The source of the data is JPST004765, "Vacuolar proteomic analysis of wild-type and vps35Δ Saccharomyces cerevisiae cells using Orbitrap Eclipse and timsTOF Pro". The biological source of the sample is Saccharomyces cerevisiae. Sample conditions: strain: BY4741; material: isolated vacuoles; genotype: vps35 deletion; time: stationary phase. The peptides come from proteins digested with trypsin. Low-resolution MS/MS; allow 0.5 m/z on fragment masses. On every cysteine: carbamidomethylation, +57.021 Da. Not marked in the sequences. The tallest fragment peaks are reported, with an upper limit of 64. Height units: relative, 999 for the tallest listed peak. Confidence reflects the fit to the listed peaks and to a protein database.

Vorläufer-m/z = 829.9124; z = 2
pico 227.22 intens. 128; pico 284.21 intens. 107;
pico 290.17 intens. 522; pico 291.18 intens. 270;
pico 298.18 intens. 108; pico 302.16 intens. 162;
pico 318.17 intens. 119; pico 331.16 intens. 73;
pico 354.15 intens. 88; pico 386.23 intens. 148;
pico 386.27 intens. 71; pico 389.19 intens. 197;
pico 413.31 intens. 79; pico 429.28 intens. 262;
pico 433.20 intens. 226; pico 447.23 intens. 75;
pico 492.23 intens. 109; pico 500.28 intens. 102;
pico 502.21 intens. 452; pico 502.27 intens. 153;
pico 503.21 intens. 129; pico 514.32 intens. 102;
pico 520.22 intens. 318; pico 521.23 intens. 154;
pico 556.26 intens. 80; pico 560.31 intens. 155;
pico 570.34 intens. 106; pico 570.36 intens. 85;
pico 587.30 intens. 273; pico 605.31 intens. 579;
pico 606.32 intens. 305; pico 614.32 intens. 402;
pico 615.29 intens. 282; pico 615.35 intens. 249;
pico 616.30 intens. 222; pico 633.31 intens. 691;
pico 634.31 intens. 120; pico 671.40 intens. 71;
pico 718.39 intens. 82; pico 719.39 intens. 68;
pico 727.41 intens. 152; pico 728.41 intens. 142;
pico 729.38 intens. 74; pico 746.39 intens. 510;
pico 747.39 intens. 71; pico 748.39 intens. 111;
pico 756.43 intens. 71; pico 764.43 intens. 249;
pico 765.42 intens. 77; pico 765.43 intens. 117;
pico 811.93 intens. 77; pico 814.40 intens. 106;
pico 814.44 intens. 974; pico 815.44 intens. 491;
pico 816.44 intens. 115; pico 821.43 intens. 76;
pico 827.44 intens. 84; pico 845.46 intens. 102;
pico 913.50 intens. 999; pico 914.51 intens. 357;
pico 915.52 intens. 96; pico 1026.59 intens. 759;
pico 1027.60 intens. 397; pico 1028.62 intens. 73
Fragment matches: 284.21: y2 +HK | 500.28: y4 +DT | 614.32: y5 +N | 727.41: y6 +I | 814.44: y7 +S | 913.50: y8 +V | 1026.59: y9 +I | 570.34: y10++ +L | 671.40: y12++ +DS | 764.43: y13++ +W | 318.17: b2 +MW | 433.20: b3 +D | 520.22: b4 +S | 633.31: b5 +L | 746.39: b6 +I | 845.46: b7 +V | 502.21: b4-H2O | 827.44: b7-H2O | 290.17: a2 | 492.23: a4 | 605.31: a5 | 718.39: a6 | 634.31: b5 M+1 | 747.39: b6 M+1 | 815.44: y7 M+1 | 914.51: y8 M+1 | 1027.60: y9 M+1
Top candidate: MWDSLIVSINDTHK - 99%
Elemental formula: C73H115N19O23S | Precursor mass error: -1.9 ppm | Bonds covered: 11 of 13 | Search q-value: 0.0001 | Protein: Uncharacterized protein YDR476C (YDR476C, Q03362) | Position in protein: 1-14 | Protein's organism: Saccharomyces cerevisiae | Neutral mass: 1657.810 Da